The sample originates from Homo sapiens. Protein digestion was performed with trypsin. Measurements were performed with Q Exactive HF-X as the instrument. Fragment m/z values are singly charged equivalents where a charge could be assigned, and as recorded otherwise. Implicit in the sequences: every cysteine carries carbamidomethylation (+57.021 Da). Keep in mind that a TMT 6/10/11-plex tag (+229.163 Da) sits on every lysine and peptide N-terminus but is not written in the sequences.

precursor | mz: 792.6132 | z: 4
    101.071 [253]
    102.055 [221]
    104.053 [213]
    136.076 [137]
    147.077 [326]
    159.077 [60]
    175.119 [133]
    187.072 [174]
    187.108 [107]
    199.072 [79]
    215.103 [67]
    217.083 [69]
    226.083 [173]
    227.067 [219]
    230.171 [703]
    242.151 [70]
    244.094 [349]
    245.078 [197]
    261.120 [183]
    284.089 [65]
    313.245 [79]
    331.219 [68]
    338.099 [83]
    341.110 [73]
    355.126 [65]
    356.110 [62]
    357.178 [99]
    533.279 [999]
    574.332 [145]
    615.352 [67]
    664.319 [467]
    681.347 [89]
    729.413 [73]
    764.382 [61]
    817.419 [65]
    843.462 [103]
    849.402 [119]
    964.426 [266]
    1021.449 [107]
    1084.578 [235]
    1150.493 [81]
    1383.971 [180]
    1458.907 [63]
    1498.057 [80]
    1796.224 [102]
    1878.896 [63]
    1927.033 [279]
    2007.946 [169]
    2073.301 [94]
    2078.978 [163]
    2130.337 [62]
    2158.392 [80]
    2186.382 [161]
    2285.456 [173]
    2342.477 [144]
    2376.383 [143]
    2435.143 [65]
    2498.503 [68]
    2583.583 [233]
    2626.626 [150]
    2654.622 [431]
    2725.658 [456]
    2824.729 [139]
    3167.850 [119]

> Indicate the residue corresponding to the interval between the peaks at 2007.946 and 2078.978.
Gap 71.032: alanine (A), residue mass 71.037.

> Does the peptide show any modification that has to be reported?
No modification to report.

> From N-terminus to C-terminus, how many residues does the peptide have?
The peptide has 24 residues.

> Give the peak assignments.
y1 +Q (147.077), y2 +N (261.120), b1 +T (331.219), b3 +SD (533.279), b4 +M (664.319), b6 +QG (849.402), b7 +D (964.426), b8 +G (1021.449), b9 +E (1150.493), b13 (1878.896), b14 +E (2007.946), b15 +A (2078.978), b18 +LQD (2435.143), y2-NH3 (244.094), internal LQD (357.178), internal EQNK (729.413), immonium Q (101.071), immonium E (102.055), immonium M (104.053), intact tag (230.171)

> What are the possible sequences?
TSDMQGDGEEQNKEALQDVEDENQ [very high]

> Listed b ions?
b1, b3, b4, b6, b7, b8, b9, b13, b14, b15 and b18.

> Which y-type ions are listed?
y1 and y2.

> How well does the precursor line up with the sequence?
Error in ppm: -0.4 (calculated m/z 792.6135).